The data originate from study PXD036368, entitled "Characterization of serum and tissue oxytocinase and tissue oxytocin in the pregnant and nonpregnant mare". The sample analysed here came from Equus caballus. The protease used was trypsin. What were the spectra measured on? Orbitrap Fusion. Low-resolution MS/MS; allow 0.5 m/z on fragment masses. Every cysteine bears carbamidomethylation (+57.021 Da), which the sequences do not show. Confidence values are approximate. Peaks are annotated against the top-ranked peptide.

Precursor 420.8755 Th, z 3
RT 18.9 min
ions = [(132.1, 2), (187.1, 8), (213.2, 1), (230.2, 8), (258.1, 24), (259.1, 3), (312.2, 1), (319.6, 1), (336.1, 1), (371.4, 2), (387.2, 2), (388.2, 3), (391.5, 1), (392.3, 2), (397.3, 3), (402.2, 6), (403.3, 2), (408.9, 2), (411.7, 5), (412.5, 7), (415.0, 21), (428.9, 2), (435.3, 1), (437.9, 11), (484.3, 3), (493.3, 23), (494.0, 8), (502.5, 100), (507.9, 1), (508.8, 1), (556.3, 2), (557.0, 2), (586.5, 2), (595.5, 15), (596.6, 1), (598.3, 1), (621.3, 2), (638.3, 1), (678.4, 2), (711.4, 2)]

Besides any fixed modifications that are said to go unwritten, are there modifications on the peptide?
Nope.

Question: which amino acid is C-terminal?
Arginine (R).

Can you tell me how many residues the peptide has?
The peptide has 10 residues.

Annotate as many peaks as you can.
y6²⁺ at 388.2 | y7²⁺ +V at 437.9 | y8²⁺ +E at 502.5 | y9²⁺ +W at 595.5 | b2 +AW at 258.1 | b3 +E at 387.2 | y5-NH3 at 621.3 | y7-H2O²⁺ at 428.9 | y8-H2O²⁺ at 493.3 | y9-H2O²⁺ at 586.5 | a2 at 230.2 | parent-H2O³⁺ at 415.0

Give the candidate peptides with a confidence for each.
AWEVHTSFQR
Confidence: 0.99
Could also be: none